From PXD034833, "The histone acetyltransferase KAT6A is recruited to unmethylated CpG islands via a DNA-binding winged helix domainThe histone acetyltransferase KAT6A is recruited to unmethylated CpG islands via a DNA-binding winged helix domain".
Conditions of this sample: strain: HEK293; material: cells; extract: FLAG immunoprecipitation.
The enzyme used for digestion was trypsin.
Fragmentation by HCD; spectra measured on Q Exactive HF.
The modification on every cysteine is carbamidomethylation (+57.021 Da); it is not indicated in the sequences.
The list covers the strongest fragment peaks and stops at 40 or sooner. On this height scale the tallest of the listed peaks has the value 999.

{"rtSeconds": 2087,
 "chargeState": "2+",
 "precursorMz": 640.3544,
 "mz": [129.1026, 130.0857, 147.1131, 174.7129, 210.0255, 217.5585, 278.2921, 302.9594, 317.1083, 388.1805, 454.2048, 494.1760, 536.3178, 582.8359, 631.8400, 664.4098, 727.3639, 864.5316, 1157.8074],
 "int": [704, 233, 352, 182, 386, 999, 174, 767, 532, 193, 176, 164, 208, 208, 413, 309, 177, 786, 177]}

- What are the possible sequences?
  DSNVSLKFNKK - 99%

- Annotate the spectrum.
  864.53 = y7; 129.10 = y1-H2O; 317.11 = b3; 631.84 = precursor-NH3++; 147.11 = y1; 664.41 = y5; 130.09 = y1-NH3; 582.84 = y10++; 536.32 = y4; 388.18 = int(SNVS); 727.36 = b7-NH3